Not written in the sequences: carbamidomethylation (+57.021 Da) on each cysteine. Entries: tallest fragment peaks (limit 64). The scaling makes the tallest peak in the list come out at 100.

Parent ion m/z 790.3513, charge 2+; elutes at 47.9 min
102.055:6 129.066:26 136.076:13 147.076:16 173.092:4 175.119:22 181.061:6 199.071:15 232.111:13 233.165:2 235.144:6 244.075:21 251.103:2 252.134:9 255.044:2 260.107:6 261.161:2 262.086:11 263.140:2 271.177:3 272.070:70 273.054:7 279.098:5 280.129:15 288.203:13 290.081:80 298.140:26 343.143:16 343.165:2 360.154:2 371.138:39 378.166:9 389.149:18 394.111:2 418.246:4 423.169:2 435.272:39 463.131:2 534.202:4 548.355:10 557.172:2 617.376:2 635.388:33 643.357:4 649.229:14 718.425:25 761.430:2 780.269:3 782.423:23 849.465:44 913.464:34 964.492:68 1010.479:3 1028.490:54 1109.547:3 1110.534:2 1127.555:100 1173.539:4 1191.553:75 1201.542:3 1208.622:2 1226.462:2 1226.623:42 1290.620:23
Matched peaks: 102.055 = a1, 136.076 = imm Y, 175.119 = y1, 232.111 = internal CV-CO, 233.165 = internal IF-CO, 235.144 = internal VY-CO, 251.103 = internal YD-CO, 260.107 = internal CV, 261.161 = internal IF, 262.086 = a2, 263.140 = internal VY, 271.177 = y2-NH3, 272.070 = b2-H2O, 279.098 = internal YD, 288.203 = y2, 290.081 = b2, 371.138 = b3-H2O, 378.166 = internal VYD, 389.149 = b3, 394.111 = internal DMM(ox), 418.246 = y3-NH3, 423.169 = internal CVY, 435.272 = y3, 534.202 = b4-H2O, 548.355 = y4, 557.172 = internal YDMM(ox), 617.376 = y5-H2O, 635.388 = y5, 649.229 = b5-H2O, 718.425 = y6-CH4SO, 780.269 = b6-H2O, 782.423 = y6, 849.465 = y7-CH4SO, 913.464 = y7, 964.492 = y8-CH4SO, 1010.479 = y8-H2O, 1028.490 = y8, 1127.555 = y9-CH4SO, 1173.539 = y9-H2O, 1191.553 = y9, 1226.623 = y10-CH4SO, 1290.620 = y10
Top hit: ECVYDMM(ox)SIFLR (99%)
Modifications: oxidation on M7 | Chemical formula: C68H106N16O21S3 | Calculated mass: 1578.6881 Da | Precursor mass error: -0.0 ppm | Intensity explained: 83% | Cleavages seen: 10 of 11 | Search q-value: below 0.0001 | Precursor neutral mass: 1578.688 Da | Residues whose order the peaks leave open: E1-C2

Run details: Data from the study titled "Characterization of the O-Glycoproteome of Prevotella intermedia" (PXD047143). Sample organism: Prevotella intermedia ATCC 25611 = DSM 20706. Sample conditions: strain: ATCC 25611. Protease: trypsin. Note that the instrument was Orbitrap Fusion Lumos.